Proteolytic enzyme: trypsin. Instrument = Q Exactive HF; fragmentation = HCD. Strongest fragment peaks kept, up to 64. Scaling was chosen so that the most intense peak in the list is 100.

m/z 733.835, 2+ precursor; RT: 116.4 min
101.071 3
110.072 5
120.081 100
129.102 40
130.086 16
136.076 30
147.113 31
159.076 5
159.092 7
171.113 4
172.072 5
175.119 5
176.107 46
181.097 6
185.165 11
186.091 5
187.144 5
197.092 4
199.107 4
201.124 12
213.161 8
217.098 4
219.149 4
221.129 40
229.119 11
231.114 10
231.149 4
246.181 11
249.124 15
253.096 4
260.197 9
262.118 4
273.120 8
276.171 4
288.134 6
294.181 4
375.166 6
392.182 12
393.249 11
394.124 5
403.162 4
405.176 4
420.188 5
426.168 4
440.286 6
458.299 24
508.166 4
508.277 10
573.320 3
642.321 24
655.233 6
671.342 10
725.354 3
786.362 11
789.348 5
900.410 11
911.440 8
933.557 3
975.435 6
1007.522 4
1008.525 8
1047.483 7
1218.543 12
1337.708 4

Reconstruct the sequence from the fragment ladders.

From precursor m/z 733.835 and charge 2+, the neutral mass comes to 1465.655 Da.

Take water plus a proton (19.018) as the start and read the y series from the C-terminus:
y1 147.113: +128.095 = K
y2 246.181: +99.068 = V
y3 393.249: +147.068 = F
y4 508.277: +115.028 = D
y5 671.342: +163.065 = Y
y6 786.362: +115.020 = D
y7 900.410: +114.048 = N
y8 1047.483: +147.073 = F
y10 1218.543: +171.060 = a gap that could be G + N
MH+ minus the last y ion: 248.12 = a gap that could be F + T

Starting from a proton (1.007), the b series reads from the N-terminus:
b2 249.124: +248.117 = a gap that could be F + T
b4 420.188: +171.064 = a gap that could be G + N

Putting the steps together: <gap 248.117><gap 171.064>FNDYDFVK. This is not a full sequence.

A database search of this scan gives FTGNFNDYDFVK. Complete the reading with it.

FT weighs 248.116, for the gap of 248.117.
GN weighs 171.064, for the gap of 171.064.
Peptide mass: 1465.651 Da (calculated).

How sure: 99%
Identified fragments: 147.113 (y1) | 246.181 (y2) | 393.249 (y3) | 508.277 (y4) | 671.342 (y5) | 786.362 (y6) | 900.410 (y7) | 1047.483 (y8) | 1218.543 (y10) | 249.124 (b2) | 420.188 (b4) | 129.102 (y1-H2O) | 130.086 (y1-NH3) | 231.114 (b2-H2O) | 288.134 (b3-H2O) | 403.162 (b4-NH3) | 221.129 (a2) | 159.076 (TG internal) | 172.072 (GN internal) | 262.118 (NF internal) | 273.120 (TGN internal) | 394.124 (DYD internal) | 426.168 (YDF internal) | 508.166 (NDYD internal) | 120.081 (imm. F) | 136.076 (imm. Y)